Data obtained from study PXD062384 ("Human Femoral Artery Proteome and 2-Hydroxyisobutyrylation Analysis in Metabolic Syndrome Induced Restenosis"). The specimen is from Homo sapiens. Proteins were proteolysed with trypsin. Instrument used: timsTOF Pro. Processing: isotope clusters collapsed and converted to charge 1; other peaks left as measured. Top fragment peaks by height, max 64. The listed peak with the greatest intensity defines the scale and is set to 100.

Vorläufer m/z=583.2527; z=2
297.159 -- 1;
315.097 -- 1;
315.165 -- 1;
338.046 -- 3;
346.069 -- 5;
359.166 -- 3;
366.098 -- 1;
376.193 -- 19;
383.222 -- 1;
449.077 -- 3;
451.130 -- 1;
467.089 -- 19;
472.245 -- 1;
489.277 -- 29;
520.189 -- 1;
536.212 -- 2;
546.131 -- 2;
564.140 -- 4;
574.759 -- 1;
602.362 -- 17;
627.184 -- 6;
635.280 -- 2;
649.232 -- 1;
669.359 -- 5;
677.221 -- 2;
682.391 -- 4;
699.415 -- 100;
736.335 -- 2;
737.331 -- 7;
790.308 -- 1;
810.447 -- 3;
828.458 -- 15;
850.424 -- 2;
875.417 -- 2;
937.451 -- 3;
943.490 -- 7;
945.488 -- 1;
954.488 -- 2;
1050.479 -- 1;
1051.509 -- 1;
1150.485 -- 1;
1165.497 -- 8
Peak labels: 315.165 is internal LSN; 338.046 is b(2); 359.166 is y(3)-NH3; 376.193 is y(3); 449.077 is b(3)-H2O; 467.089 is b(3); 472.245 is y(8)^2; 489.277 is y(4); 546.131 is b(4)-H2O; 564.140 is b(4); 602.362 is y(5); 649.232 is a(5); 677.221 is b(5); 682.391 is y(6)-NH3; 699.415 is y(6); 790.308 is b(6); 810.447 is y(7)-H2O; 828.458 is y(7); 943.490 is y(8); 1165.497 is p
Top hit: C(+119.00)DEPILSNR (prob. 0.90)
PTMs: cysteinylation on C1 | Chemical formula: C45H76N14O18S2 | Calculated mass: 1164.4903 Da | Error: +0.4 ppm | Matched intensity: 83% | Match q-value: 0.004 | Protein: Phosphatidylethanolamine-binding protein 1 (PEBP1, P30086) | Species: Homo sapiens | Order not shown by the fragments: S7-R9